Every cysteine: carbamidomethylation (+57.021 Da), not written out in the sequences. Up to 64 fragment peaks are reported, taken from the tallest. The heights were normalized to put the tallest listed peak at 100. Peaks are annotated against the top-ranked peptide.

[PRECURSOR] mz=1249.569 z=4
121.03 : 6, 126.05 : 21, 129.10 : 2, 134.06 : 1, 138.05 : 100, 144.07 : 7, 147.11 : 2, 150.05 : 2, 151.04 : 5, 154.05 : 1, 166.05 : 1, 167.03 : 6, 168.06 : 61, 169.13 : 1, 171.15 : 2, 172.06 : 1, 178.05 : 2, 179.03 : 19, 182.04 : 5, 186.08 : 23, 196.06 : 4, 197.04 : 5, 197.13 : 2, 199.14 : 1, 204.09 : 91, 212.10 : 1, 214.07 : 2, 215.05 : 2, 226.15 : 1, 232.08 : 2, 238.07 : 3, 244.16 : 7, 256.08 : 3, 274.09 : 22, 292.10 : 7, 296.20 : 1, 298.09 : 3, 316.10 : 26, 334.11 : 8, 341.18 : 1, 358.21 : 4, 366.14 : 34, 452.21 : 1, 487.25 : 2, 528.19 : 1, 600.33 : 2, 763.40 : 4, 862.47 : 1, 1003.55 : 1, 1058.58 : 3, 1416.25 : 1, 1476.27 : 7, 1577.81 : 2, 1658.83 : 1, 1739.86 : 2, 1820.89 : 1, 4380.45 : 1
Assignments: y1 +K (147.11), y2 +P (244.16), y3 +N (358.21), y4 +E (487.25), y5 +I (600.33), y6 +Y (763.40), y7 +V (862.47), y9 +PV (1058.58), b2 +VV (199.14), b9 (1003.55), y1-18 (129.10), y2-18 (226.15), y3-17 (341.18), a2 (171.15), ox HexNAc fragment (138.05), ox HexNAc fragment (144.07), ox HexNAc-2H2O (168.06), ox HexNAc-H2O (186.08), ox HexNAc (204.09), ox NeuAc-H2O (274.09), ox NeuAc (292.10), ox HexHexNAc (366.14), ox Hex2HexNAc (528.19), Y1^2+ (1476.27), Y2^2+ (1577.81), Y3^2+ (1658.83), Y4^2+ (1739.86), Y5^2+ (1820.89), internal PV-28 (169.13), internal PV (197.13), internal NP (212.10), internal PVV (296.20)
Interpretation: VVSVDISFRPVN[Glycan:HexNAc5Hex4NeuAc2]ETFPVVYIENPK with an M+1 precursor
Match confidence: 0.90
Modifications: an N-glycan of composition HexNAc5Hex4NeuAc2 on N12
Theoretical neutral mass: 4993.2524 Da
Backbone bonds with an ion: 10 of 23

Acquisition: Derived from Rattus norvegicus. Sample conditions: method: nanoLC-MS/MS, data-dependent acquisition, label-free. Protease for the digest: trypsin.